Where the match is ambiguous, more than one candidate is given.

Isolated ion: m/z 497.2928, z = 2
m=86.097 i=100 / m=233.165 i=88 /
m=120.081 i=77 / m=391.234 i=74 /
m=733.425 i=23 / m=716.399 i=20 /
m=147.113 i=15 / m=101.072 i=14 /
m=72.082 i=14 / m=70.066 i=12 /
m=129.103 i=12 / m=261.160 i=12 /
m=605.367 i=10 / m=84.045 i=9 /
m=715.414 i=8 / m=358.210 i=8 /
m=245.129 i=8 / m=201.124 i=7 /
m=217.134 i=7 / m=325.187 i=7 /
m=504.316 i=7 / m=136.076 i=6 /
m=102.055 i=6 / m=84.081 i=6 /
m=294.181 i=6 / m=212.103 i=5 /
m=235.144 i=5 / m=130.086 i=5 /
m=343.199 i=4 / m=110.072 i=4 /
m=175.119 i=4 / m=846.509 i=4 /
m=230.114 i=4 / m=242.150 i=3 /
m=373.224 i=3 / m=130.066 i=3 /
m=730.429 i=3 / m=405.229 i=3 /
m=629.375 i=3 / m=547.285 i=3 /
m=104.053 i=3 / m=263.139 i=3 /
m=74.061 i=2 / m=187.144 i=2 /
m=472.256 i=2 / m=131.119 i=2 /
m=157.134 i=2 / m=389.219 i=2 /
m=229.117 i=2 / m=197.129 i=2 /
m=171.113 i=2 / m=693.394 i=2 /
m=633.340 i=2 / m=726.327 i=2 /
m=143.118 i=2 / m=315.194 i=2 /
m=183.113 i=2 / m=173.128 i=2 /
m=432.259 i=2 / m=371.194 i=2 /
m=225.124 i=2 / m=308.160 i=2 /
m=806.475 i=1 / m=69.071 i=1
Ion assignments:
mz,ion
147.113,y1 +K
294.181,y2 +F
391.234,y3 +P
504.316,y4 +I
605.367,y5 +T
733.425,y6 +Q
846.509,y7 +I
261.160,b2 +FI
389.219,b3 +Q
129.103,y1-H2O
130.086,y1-NH3
373.224,y3-H2O
715.414,y6-H2O
716.399,y6-NH3
358.210,y6-H2O++
472.256,b4-H2O
233.165,a2
212.103,int. QT-H2O
217.134,int. PF-CO
230.114,int. QT
242.150,int. IQ
245.129,int. PF
325.187,int. IQT-H2O
343.199,int. IQT
70.066,imm(P)
74.061,imm(T)
84.045,imm(Q-NH3)
84.081,imm(K-NH3)
86.097,imm(L/I)
101.072,imm(Q)
120.081,imm(F)
Match: FIQTIPFK
Estimated probability: 0.99
Elemental formula: C50H76N10O11; Mass error: +1.6 ppm; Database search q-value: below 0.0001; From protein: Glycosyltransferase (GPY51_07110, A0A6L9JHI6); Protein positions: 138-145; Order not shown by the fragments: none

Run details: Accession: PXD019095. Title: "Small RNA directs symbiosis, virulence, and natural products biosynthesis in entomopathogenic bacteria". The sample was obtained from Photorhabdus laumondii. Proteins were digested with trypsin. Instrument: Q Exactive.